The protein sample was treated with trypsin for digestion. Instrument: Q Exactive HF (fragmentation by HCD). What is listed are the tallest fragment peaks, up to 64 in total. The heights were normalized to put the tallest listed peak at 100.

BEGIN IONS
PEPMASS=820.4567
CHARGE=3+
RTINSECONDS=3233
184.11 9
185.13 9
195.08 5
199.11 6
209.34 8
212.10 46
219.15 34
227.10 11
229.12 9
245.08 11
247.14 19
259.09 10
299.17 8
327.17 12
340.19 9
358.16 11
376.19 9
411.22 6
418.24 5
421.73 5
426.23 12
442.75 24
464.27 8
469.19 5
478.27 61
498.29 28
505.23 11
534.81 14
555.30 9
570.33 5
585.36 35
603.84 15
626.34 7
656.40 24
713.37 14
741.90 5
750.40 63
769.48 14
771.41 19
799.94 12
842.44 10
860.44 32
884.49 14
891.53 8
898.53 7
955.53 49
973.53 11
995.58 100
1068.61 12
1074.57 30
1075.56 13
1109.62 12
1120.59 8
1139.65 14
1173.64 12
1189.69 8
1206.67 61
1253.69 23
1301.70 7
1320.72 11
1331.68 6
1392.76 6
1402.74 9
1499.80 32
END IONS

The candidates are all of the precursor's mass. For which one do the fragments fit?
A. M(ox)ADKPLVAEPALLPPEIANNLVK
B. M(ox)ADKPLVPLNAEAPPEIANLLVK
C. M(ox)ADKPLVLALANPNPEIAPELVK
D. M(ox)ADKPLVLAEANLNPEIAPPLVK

Answer: C
b and y ions matched: 3 for A, 1 for B, 20 for C and 5 for D.

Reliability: secure
Ions assigned:
y5: 585.36
y6 +A: 656.40
y7 +I: 769.48
y8 +E: 898.53
y9 +P: 995.58
y9 2+: 498.29
y10 +N: 1109.62
y11 +P: 1206.67
y11 2+: 603.84
y12 +N: 1320.72
b7: 771.41
b8 +L: 884.49
b8 2+: 442.75
b9 +A: 955.53
b9 2+: 478.27
b10 +L: 1068.61
b10 2+: 534.81
b11 +A: 1139.65
b11 2+: 570.33
b12 +N: 1253.69
b9-CH4SO: 891.53
b12-CH4SO: 1189.69
internal-NP-CO: 184.11
internal-LA: 185.13
internal-PE-CO: 199.11
internal-NP: 212.10
internal-PE: 227.10
internal-LAN: 299.17
internal-PEI: 340.19
internal-PEIA: 411.22
Probable co-eluting peptide: FVEELDEVPTGAVTIFSAHGVSR [z=3] - b2 247.14, b3 376.19, y4 418.24, b4 505.23, y5 555.30, y6 626.34, y7 713.37, y8 860.44, y9 973.53, y10 1074.57, y11 1173.64, y13 1301.70, y14 1402.74, y15 1499.80